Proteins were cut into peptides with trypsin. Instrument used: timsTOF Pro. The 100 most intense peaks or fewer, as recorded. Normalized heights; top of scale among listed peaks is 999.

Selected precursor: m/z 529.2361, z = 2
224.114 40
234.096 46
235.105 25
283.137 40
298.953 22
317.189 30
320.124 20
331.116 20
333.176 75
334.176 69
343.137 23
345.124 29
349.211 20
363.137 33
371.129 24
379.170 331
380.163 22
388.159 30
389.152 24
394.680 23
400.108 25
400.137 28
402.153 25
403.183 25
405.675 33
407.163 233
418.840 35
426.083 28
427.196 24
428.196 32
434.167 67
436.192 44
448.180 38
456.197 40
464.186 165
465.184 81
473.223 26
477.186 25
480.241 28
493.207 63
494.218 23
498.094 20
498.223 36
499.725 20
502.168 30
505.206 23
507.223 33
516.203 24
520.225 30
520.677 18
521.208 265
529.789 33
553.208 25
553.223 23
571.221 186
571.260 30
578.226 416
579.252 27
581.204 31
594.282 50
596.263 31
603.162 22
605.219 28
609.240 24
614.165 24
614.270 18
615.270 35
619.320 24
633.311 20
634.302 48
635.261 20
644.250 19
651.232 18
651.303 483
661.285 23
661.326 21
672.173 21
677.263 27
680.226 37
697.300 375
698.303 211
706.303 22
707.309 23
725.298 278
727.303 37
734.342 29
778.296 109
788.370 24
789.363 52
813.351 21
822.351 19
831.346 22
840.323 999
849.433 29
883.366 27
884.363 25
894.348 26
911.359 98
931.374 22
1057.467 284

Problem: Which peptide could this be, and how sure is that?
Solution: [Gln->pyro-Glu]-QGTHGGGFDAK
Estimated probability: 99%

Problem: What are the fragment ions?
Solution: 840.323 [b9], 651.303 [y7], 578.226 [b7], 697.300 [a8], 379.170 [a4], 1057.467 [precursor], 725.298 [b8], 521.208 [b6], 407.163 [b4], 698.303 [a8 isotope], 464.186 [b5], 911.359 [b10], 333.176 [y3], 594.282 [y6], 436.192 [a5], 520.225 [precursor-H2O++], 480.241 [y4], 883.366 [a10], 894.348 [b10-NH3], 884.363 [a10 isotope], 389.152 [b4-H2O], 788.370 [y8], 394.680 [y8++], 320.124 [int. GFD]

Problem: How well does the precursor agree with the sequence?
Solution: Taking 529.2385 as the calculated m/z, the error equals -4.6 ppm.

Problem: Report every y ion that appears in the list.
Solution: y3, y4, y6, y7 and y8.

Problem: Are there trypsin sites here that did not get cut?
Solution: No site was missed.